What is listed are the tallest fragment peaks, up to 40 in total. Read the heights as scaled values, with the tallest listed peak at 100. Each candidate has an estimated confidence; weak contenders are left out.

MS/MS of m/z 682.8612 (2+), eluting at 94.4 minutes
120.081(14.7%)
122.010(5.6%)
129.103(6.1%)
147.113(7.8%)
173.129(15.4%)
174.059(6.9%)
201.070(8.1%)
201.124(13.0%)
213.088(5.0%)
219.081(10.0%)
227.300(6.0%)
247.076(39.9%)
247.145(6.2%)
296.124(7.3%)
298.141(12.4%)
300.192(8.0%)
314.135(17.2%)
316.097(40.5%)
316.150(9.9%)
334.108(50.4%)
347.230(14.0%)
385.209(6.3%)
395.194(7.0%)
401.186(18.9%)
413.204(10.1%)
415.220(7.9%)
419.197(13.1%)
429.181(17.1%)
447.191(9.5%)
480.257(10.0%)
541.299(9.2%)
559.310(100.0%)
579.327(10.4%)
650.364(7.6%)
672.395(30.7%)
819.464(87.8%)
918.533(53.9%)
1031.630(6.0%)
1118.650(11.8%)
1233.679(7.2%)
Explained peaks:
m/z 120.081: F immonium
m/z 129.103: y1-H2O
m/z 147.113: y1
m/z 173.129: SL-CO internal
m/z 201.124: SL internal
m/z 213.088: PD internal
m/z 219.081: a2
m/z 247.076: b2
m/z 247.145: VF internal
m/z 296.124: PDT-H2O internal
m/z 298.141: DSL-H2O internal
m/z 300.192: SLV internal
m/z 314.135: PDT internal
m/z 316.097: b3-H2O
m/z 316.150: DSL internal
m/z 334.108: b3
m/z 347.230: y3
m/z 413.204: PDTV internal
m/z 415.220: DSLV internal
m/z 419.197: a4
m/z 429.181: b4-H2O
m/z 447.191: b4
m/z 541.299: y5-H2O
m/z 559.310: y5
m/z 672.395: y6
m/z 819.464: y7
m/z 918.533: y8
m/z 1118.650: y10
m/z 1233.679: y11
Possible sequences:
1) MDSLVFLPDTVK (99%)
Modified residues: none
Molecular formula: C62H101N13O19S
Monoisotopic mass: 1363.7057 Da
Intensity explained: 87%
Backbone bonds with an ion: 9 of 11
Protein: G patch domain-containing protein TGH (TGH, Q8GXN9)
Location: 671-682
Species: Arabidopsis thaliana
Measured neutral mass: 1363.708 Da

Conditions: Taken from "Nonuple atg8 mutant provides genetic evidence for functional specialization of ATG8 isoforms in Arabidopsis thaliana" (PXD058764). Source organism: Arabidopsis thaliana. Sample details: strain: Col-0; material: seedlings, 7-day-old; extract: streptavidin pull-down of biotinylated proteins, on-bead trypsin digest. Cleavage enzyme: trypsin. Fragmentation: HCD; instrument: Orbitrap Exploris 480.